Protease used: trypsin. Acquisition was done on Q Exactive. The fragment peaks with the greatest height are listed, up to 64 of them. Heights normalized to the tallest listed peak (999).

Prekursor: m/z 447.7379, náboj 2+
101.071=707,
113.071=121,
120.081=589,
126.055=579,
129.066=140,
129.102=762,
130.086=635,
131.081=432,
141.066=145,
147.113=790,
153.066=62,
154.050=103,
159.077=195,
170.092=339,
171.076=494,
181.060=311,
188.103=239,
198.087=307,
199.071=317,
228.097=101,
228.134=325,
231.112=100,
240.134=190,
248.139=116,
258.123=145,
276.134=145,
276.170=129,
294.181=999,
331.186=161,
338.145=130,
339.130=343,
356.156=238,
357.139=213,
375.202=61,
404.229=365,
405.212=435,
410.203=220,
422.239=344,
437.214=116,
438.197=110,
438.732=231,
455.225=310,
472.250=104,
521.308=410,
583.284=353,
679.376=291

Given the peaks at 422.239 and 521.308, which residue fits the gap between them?
Measured gap 99.069 versus residue mass 99.068: a match to valine (V).

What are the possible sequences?
QSGTVQFK (prob. 99%)

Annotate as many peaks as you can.
101.071  a1
120.081  imm F
129.102  y1-H2O
130.086  y1-NH3
131.081  GT-CO internal
141.066  GT-H2O internal
147.113  y1
159.077  GT internal
188.103  a2
198.087  b2-H2O
199.071  b2-NH3
228.134  VQ internal
248.139  QF-CO internal
276.134  QF internal
276.170  y2-H2O
294.181  y2
331.186  y6-H2O^2
356.156  b4-H2O
357.139  b4-NH3
375.202  VQF internal
404.229  y3-H2O
405.212  y3-NH3
422.239  y3
438.732  precursor-H2O^2
455.225  b5-H2O
521.308  y4
583.284  b6-H2O
679.376  y6